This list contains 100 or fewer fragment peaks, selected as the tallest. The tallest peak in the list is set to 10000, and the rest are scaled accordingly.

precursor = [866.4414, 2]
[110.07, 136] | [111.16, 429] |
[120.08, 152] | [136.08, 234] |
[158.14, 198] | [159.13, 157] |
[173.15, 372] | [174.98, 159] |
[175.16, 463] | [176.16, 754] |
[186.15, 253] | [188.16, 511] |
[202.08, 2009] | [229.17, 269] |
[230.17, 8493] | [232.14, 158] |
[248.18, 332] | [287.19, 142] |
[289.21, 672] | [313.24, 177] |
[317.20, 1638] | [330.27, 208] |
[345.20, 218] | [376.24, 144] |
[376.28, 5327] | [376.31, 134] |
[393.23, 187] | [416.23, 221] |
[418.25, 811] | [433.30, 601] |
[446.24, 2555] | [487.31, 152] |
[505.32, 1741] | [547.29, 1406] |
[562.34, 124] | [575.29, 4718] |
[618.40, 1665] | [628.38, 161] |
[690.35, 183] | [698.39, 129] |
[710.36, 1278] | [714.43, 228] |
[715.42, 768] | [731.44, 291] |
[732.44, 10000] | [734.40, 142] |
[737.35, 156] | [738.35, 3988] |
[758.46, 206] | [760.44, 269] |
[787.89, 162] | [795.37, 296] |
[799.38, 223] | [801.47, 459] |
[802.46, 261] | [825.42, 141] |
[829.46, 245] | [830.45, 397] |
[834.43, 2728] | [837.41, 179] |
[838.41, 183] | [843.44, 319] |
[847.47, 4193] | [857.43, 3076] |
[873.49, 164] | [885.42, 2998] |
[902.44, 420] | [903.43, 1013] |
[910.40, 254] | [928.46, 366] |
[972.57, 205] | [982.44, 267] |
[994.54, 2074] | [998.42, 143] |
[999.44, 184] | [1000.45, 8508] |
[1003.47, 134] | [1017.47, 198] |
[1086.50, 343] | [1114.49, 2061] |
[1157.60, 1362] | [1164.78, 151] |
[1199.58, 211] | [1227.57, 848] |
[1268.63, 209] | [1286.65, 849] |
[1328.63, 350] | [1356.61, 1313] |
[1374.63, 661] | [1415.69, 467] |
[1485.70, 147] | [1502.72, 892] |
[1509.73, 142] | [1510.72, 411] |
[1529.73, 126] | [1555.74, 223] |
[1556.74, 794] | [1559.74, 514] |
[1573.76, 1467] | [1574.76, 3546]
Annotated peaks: 376.28 (y1), 505.32 (y2), 618.40 (y3), 732.44 (y4), 847.47 (y5), 994.54 (y6), 1157.60 (y7), 1286.65 (y8), 1415.69 (y9), 317.20 (b1), 446.24 (b2), 575.29 (b3), 738.35 (b4), 885.42 (b5), 1000.45 (b6), 1114.49 (b7), 1227.57 (b8), 1356.61 (b9), 487.31 (y2-H2O), 714.43 (y4-H2O), 715.42 (y4-NH3), 829.46 (y5-H2O), 830.45 (y5-NH3), 1268.63 (y8-H2O), 982.44 (b6-H2O), 289.21 (a1), 418.25 (a2), 547.29 (a3), 710.36 (a4), 1086.50 (a7), 1199.58 (a8), 857.43 (p-H2O(2+)), 120.08 (Imm-F), 136.08 (Imm-Y), 230.17 (tag ion)
Matches:
  [TMT6plex]-SEEYFN[Deamidated]NIEK[TMT6plex] 99%
Precursor error: -5.0 ppm | Intensity explained: 73% | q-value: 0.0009 | From protein: Alanine--tRNA ligase (alaS, A0AAD0Z382) | Position in protein: 703-712 | Precursor neutral mass: 1730.868 Da | Stretches of unproven order: none

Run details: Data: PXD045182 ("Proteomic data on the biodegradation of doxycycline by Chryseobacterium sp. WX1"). This one is from Chryseobacterium sp. P567. Cells lysed in 8 M urea/1% SDS with sonication, BCA quantified, reduced, alkylated, digested; peptides TMT-labelled, pooled, fractionated by high-pH C18 UPLC; fractions analysed on Orbitrap Exploris 480. Protein digestion was performed with trypsin. The measurements used Orbitrap Exploris 480 as the mass spectrometer and HCD for fragmentation.